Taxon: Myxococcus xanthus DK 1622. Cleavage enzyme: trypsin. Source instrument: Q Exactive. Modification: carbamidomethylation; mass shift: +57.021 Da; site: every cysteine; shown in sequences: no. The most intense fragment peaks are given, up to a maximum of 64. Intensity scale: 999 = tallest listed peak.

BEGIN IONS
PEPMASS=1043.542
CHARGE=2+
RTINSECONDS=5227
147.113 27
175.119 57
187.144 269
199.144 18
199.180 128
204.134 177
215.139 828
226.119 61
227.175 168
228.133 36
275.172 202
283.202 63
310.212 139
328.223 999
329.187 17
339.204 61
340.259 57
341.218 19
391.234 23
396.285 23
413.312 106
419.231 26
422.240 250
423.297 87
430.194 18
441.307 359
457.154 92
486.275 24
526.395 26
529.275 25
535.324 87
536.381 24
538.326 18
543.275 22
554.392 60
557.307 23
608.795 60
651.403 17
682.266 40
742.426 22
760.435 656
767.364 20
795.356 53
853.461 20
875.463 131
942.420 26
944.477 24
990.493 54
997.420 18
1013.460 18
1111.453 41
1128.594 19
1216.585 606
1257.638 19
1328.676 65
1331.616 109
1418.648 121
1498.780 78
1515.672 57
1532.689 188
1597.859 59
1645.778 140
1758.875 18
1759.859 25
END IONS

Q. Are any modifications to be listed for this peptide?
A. No modifications to list.

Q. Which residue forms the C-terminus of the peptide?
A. The residue is lysine (K).

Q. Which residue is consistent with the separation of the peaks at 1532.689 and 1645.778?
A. The spacing comes out at 113.089. That corresponds to leucine or isoleucine (L/I), residue mass 113.084.

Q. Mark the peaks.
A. y1 = 147.113, a2 = 187.144, internal LL-CO = 199.180, y2 = 204.134, b2 = 215.139, internal PQ = 226.119, internal LL = 227.175, internal LN = 228.133, y3 = 275.172, b3-H2O = 310.212, b3 = 328.223, internal PQL = 339.204, internal LLI = 340.259, internal ILN = 341.218, a4 = 413.312, y4 = 422.240, b4-H2O = 423.297, internal LNSD = 430.194, b4 = 441.307, internal DPED = 457.154, internal PQLF = 486.275, a5 = 526.395, y5 = 535.324, b5-H2O = 536.381, b5 = 554.392, internal PQLFA = 557.307, y11^2+ = 608.795, b6-NH3 = 651.403, internal PEDDPQ = 682.266, y7 = 760.435, b8-NH3 = 853.461, y8 = 875.463, y9 = 990.493, y11 = 1216.585, y12 = 1331.616, y13 = 1418.648, y14-NH3 = 1515.672, y14 = 1532.689, y15 = 1645.778

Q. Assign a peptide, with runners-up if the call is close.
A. TLLILNSDPEDDPQLFAGK 99%

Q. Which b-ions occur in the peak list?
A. b2, b3, b4 and b5.

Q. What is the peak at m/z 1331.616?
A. m/z 1331.616 = y12; the last 12 residues (DPEDDPQLFAGK), charge 1+.

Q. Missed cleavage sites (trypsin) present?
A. No site was missed.

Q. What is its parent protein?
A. Peptidase, M28 (Aminopeptidase S) family (MXAN_2631, Q1D923), residues 180 to 198.